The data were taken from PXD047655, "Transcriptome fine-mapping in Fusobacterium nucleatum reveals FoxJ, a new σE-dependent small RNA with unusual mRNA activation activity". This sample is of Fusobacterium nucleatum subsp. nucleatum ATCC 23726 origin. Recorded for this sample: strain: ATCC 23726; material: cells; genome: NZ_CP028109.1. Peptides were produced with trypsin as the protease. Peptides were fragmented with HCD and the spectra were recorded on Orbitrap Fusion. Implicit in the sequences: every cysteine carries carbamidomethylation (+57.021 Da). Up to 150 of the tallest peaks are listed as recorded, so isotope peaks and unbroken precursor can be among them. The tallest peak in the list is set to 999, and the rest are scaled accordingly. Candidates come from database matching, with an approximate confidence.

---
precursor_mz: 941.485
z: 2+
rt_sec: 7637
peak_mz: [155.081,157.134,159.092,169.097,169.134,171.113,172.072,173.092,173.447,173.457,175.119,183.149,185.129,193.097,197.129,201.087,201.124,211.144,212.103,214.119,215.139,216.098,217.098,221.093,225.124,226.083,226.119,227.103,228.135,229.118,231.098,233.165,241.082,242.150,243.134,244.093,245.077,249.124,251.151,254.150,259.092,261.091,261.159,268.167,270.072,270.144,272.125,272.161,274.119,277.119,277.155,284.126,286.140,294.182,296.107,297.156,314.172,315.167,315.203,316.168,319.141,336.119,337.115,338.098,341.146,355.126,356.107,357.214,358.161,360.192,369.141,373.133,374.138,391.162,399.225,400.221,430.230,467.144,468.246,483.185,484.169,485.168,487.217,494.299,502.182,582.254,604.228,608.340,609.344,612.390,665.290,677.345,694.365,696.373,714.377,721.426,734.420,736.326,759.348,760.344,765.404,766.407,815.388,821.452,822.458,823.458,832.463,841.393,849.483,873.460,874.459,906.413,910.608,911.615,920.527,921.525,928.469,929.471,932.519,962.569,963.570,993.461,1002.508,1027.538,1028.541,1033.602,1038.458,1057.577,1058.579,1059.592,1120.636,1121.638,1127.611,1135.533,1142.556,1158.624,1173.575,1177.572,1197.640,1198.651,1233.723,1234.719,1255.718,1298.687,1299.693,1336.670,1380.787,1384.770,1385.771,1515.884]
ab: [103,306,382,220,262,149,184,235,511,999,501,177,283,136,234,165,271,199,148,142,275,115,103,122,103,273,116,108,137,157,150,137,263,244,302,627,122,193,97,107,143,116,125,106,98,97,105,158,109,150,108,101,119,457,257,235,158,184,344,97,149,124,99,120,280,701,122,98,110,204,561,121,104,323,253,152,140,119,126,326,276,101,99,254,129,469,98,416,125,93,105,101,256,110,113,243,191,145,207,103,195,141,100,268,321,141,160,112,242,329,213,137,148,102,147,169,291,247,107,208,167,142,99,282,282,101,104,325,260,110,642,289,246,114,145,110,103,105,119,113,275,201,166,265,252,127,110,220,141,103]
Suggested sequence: EENEFLSALQINSIFK
Probability: 99%
Matched intensity: 24%; Bonds covered: 12 of 15; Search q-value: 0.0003; Protein match: DNA polymerase III, delta subunit (HMPREF0397_1593, D5REF8); Residues: 45-60; Protein's organism: Fusobacterium nucleatum; Measured neutral mass: 1880.955 Da
Ion assignments:
| m/z | ion |
|---|---|
| 294.182 | y2 |
| 494.299 | y4 |
| 608.340 | y5 |
| 721.426 | y6 |
| 849.483 | y7 |
| 962.569 | y8 |
| 1033.602 | y9 |
| 1120.636 | y10 |
| 1233.723 | y11 |
| 1380.787 | y12 |
| 259.092 | b2 |
| 373.133 | b3 |
| 502.182 | b4 |
| 277.155 | y2-NH3 |
| 832.463 | y7-NH3 |
| 241.082 | b2-H2O |
| 355.126 | b3-H2O |
| 356.107 | b3-NH3 |
| 484.169 | b4-H2O |
| 231.098 | a2 |
| 254.150 | LSA-H2O internal |
| 272.161 | LSA internal |
| 297.156 | INS-H2O internal |
| 315.167 | INS internal |
| 391.162 | NEF internal |
| 400.221 | SALQ internal |
| 485.168 | b4-H2O iso1 |
| 609.344 | y5 iso1 |
| 963.570 | y8 iso1 |
| 1121.638 | y10 iso1 |
| 1234.719 | y11 iso1 |